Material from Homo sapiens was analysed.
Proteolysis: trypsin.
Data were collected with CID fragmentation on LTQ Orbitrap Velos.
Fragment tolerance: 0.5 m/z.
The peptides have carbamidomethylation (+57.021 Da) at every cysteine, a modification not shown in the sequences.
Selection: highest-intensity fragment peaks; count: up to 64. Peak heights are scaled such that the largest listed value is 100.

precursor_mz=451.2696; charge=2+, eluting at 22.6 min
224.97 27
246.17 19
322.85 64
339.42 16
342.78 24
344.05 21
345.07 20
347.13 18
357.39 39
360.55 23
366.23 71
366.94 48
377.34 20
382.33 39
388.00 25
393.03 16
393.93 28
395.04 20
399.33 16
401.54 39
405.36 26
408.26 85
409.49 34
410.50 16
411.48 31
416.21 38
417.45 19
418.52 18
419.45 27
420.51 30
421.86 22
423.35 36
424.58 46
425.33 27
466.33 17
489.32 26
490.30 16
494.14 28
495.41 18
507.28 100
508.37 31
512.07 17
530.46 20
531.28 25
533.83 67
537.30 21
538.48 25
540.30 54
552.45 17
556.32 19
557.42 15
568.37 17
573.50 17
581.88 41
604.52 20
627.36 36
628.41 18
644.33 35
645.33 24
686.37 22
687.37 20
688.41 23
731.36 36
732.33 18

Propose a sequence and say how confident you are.
GLSHVLNR(+6)
Confidence: fairly confident, 95%

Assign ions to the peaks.
408.26 = y3, 507.28 = y4, 644.33 = y5, 322.85 = y5 2+, 731.36 = y6, 366.23 = y6 2+, 494.14 = b5, 508.37 = y4 M+1, 732.33 = y6 M+1

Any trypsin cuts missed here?
It has none.

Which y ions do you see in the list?
y3, y4, y5 and y6.